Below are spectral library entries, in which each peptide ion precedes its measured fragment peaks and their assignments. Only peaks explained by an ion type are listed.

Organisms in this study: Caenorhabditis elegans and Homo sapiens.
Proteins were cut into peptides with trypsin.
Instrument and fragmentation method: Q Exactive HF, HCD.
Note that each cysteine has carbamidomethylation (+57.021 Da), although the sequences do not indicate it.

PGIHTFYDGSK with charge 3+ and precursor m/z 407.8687
86.097[80.8] <L/I immonium>
88.040[29.7] <D immonium>
110.072[100.0] <H immonium>
120.081[68.4] <F immonium>
127.087[20.3] <a2>
129.102[81.6] <y1-H2O>
130.086[55.1] <y1-NH3>
136.076[68.4] <Y immonium>
147.113[83.6] <y1>
155.081[73.8] <b2>
203.116[21.0] <b4^2>
216.135[6.5] <y2-H2O>
234.145[14.6] <y2>
240.170[14.9] <a3>
244.635[8.4] <b5-H2O^2>
253.640[12.5] <b5^2>
268.166[42.7] <b3>
273.154[6.7] <y3-H2O>
291.167[58.7] <y3>
308.171[6.6] <int. GIH>
377.228[13.3] <a4>
405.225[18.0] <b4>
406.190[20.1] <y4>
468.713[20.9] <y8-H2O^2>
477.721[9.5] <y8^2>
488.264[9.3] <b5-H2O>
569.253[22.5] <y5>
716.329[12.8] <y6>
817.373[9.7] <y7>
Match probability: 99%

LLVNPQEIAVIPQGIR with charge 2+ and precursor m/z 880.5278
175.119[17.0] <y1>
186.124[7.5] <int. VN-CO>
198.124[4.4] <int. PQ-CO>
199.181[97.6] <a2>
211.144[5.1] <int. IP>
213.160[4.7] <int. LV>
214.119[12.0] <int. VN>
215.139[3.6] <int. EI-CO>
226.119[30.1] <int. PQ>
227.175[100.0] <b2>
243.135[5.2] <int. EI>
258.109[5.5] <int. QE>
310.213[4.0] <int. VIP>
326.242[11.1] <b3>
327.203[6.9] <int. LVN>
340.160[4.6] <int. NPQ>
345.220[9.0] <y3>
355.160[33.1] <int. PQE>
468.245[15.2] <int. PQEI>
539.281[6.0] <int. PQEIA>
553.317[10.4] <y5-NH3>
570.337[69.1] <y5>
603.358[5.1] <y11-H2O^2>
638.348[7.4] <int. PQEIAV>
652.375[4.1] <y12-NH3^2>
660.885[9.6] <y12^2>
683.423[25.3] <y6>
782.491[25.8] <y7>
853.525[59.8] <y8>
966.618[40.4] <y9>
1077.614[7.3] <b10>
1095.655[37.4] <y10>
1206.672[6.1] <y11-NH3>
1223.710[12.2] <y11>
1320.763[80.8] <y12>
1417.775[4.8] <y13-NH3>
1434.810[16.4] <y13>
Match probability: 99%

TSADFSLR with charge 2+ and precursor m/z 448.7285
74.061[48.1] <a1>
86.097[100.0] <L/I immonium>
88.040[10.1] <D immonium>
112.087[8.7] <R-NH3 immonium>
120.081[32.7] <F immonium>
158.092[7.7] <y1-NH3>
161.092[56.9] <a2>
171.077[26.9] <b2-H2O>
175.119[47.3] <y1>
189.087[42.0] <b2>
242.113[10.5] <b3-H2O>
271.176[8.7] <y2-NH3>
288.203[9.8] <y2>
375.233[10.2] <y3>
522.304[42.5] <y4>
637.331[29.9] <y5>
708.366[35.8] <y6>
795.404[11.3] <y7>
Match probability: 99%

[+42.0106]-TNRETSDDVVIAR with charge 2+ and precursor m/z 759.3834
112.087[11.8] <R-NH3 immonium>
144.065[15.2] <b1>
158.091[20.5] <y1-NH3>
175.119[100.0] <y1>
229.127[9.1] <y2-NH3>
240.097[9.5] <b2-H2O>
246.156[22.5] <y2>
414.209[9.4] <b3>
458.309[9.8] <y4>
557.375[48.6] <y5>
622.305[10.3] <y11-NH3^2>
672.401[24.8] <y6>
750.374[33.6] <parent-H2O^2>
846.355[26.4] <b7>
874.453[16.3] <y8>
961.372[50.1] <b8>
975.495[16.8] <y9>
1060.451[21.7] <b9>
1104.544[15.8] <y10>
1159.517[25.2] <b10>
Match probability: 99%